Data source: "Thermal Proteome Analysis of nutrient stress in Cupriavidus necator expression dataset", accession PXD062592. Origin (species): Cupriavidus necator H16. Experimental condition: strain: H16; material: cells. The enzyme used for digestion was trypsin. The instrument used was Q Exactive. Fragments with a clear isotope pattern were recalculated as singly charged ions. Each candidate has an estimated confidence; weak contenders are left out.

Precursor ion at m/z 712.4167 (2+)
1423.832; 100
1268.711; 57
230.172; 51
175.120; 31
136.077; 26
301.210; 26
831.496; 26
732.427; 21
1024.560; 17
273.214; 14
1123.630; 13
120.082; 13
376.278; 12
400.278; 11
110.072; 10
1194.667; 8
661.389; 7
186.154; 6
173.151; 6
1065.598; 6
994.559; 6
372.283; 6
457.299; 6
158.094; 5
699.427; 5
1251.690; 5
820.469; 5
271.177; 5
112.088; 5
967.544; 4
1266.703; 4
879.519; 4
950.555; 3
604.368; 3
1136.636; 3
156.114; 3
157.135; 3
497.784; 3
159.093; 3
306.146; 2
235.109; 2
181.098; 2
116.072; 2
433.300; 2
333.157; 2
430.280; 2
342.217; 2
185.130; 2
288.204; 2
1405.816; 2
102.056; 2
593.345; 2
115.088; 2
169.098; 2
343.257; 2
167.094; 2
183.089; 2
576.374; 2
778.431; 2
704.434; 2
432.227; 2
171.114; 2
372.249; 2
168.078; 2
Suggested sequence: [+229.1629]-AVGFGAVYAAIR
Probability correct: 0.99
Next best: none found
Modifications: a TMT 6/10/11-plex tag on the N-terminus
Elemental formula: C64[13C]4H107N16[15N]O16
Calculated mass: 1422.8186 Da
Explained intensity: 73%
Backbone bonds with an ion: 11 of 11
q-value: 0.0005
Protein: Methyltransferase domain-containing protein (ubiE2, Q0K3Q3)
Protein positions: 153-164
Species: Cupriavidus necator
Precursor neutral mass: 1422.819 Da
Order not fixed by the main ion series: none
Interpreted peaks: 112.088 (immonium R-NH3), 120.082 (immonium F), 136.077 (immonium Y), 157.135 (internal AI-CO), 158.094 (y1-NH3), 171.114 (internal AV), 175.120 (y1), 185.130 (internal AI), 230.172 (whole tag), 235.109 (internal YA), 271.177 (y2-NH3), 273.214 (a1), 288.204 (y2), 301.210 (b1), 306.146 (internal YAA), 333.157 (internal GFGA), 342.217 (y3-NH3), 372.283 (a2), 400.278 (b2), 430.280 (y4), 457.299 (b3), 576.374 (a4), 593.345 (y5), 604.368 (b4), 661.389 (b5), 704.434 (a6), 732.427 (b6), 820.469 (y8), 831.496 (b7), 967.544 (y9), 994.559 (b8), 1024.560 (y10), 1065.598 (b9), 1123.630 (y11), 1136.636 (b10), 1423.832 (precursor)